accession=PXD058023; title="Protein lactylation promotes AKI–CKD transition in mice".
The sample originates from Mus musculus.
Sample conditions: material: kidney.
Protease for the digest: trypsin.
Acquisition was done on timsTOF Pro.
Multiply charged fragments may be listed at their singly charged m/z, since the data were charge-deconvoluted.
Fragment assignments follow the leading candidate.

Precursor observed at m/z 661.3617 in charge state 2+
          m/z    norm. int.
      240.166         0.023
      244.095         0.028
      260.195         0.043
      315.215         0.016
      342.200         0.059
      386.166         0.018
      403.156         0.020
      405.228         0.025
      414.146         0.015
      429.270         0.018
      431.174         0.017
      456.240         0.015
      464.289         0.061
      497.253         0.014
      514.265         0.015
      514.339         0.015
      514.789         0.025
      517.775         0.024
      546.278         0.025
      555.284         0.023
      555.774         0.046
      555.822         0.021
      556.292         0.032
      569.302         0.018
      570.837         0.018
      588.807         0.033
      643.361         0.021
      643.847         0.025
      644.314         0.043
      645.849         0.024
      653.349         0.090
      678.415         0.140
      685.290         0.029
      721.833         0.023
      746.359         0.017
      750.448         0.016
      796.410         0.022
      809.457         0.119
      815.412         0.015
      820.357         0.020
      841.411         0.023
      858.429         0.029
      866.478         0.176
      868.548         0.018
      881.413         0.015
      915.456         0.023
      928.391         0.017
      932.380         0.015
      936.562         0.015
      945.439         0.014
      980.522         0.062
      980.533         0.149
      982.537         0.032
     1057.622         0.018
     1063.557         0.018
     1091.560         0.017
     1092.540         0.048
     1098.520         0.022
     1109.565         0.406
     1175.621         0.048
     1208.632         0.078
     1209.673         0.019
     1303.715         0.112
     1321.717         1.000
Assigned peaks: 260.195 is y2 +IK; 464.289 is y4 +GF; 678.415 is y5 +K(+86.04); 809.457 is y6 +M; 405.228 is y6++; 866.478 is y7 +G; 980.522 is y8 +N; 1109.565 is y9 +E; 555.284 is y9++; 1208.632 is y10 +V; 342.200 is b3 +LVE; 456.240 is b4 +N; 644.314 is b6 +GM; 858.429 is b7 +K(+86.04); 915.456 is b8 +G; 1175.621 is b10 +FI; 1091.560 is y9-H2O; 1092.540 is y9-NH3; 546.278 is y9-H2O++; 841.411 is b7-NH3; 1321.717 is p
Possible sequences:
- LVENGMK(+86.04)GFIK, probability 90%
Calculated monoisotopic mass: 1320.7112 Da | Bonds covered: 10 of 10 | Protein match: Long-chain specific acyl-CoA dehydrogenase, mitochondrial (Acadl, P51174) | Protein positions: 234-244 | Species: Mus musculus | Specificity: one end was not made by the enzyme | Stretches of unproven order: none